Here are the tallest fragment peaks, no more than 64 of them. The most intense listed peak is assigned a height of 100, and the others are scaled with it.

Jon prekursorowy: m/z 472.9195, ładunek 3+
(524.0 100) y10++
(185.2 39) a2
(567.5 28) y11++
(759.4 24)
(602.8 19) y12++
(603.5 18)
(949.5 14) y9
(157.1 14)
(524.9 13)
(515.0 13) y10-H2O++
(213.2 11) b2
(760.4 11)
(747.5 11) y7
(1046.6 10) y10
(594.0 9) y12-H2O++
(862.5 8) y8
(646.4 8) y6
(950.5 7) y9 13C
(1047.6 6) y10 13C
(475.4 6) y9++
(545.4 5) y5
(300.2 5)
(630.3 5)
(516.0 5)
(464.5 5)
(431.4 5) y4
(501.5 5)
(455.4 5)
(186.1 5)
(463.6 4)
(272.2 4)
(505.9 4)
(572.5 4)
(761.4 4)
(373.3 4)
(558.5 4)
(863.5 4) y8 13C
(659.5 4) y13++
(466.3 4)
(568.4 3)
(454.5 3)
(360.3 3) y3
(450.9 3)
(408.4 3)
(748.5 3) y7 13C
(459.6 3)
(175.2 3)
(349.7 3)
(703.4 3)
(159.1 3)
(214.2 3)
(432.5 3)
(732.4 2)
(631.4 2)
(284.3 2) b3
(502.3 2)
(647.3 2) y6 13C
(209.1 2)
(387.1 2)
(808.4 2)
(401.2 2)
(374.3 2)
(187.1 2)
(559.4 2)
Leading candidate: VIASPSDTTNAGRK
P(correct): 0.99
Calculated mass: 1415.7369 Da | Error: -0.1 ppm | Neutral mass: 1415.737 Da | Order not shown by the fragments: G12-K14

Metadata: Conditions of this sample: organism: enrichment culture (Acetobacterium wieringae and Comamonas sp.); material: cells; medium: H2/bicarbonate minimal medium; treatment: no isoprene; time: 10 days. The protease used was trypsin. Spectra were acquired by HCD fragmentation; the instrument was Orbitrap Fusion Lumos. Low-resolution MS/MS; allow 0.5 m/z on fragment masses.